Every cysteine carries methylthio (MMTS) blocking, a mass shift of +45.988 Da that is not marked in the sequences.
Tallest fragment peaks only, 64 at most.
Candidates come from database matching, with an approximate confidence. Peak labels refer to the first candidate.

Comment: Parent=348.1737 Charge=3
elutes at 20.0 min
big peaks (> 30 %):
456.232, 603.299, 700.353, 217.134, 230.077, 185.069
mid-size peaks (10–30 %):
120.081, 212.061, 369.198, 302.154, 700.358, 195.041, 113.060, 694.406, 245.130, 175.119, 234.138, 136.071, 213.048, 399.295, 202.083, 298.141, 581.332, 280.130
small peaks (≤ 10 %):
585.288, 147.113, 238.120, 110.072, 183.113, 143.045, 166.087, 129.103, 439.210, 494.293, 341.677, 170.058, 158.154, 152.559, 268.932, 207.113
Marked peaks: 110.072 [immonium H] | 120.081 [immonium F] | 175.119 [y1] | 202.083 [a2] | 213.048 [b2-NH3] | 217.134 [int PF-CO] | 230.077 [b2] | 245.130 [int PF] | 302.154 [y5^2+] | 341.677 [y6-H2O^2+] | 369.198 [y3] | 456.232 [y4] | 585.288 [y5-H2O] | 603.299 [y5] | 700.353 [y6]
Candidates, best first:
1) DNIPFSHGR: 0.99
Calculated mass: 1041.4992 Da; Error: +0.1 ppm; Measured neutral mass: 1041.499 Da; Order not shown by the fragments: D1-N2, H7-G8

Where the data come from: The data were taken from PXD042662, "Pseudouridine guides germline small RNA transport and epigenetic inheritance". Sample species: Arabidopsis thaliana. The sample: extract: anti-GFP immunoprecipitation. The digesting enzyme was trypsin. Acquisition instrument: Orbitrap Exploris 480.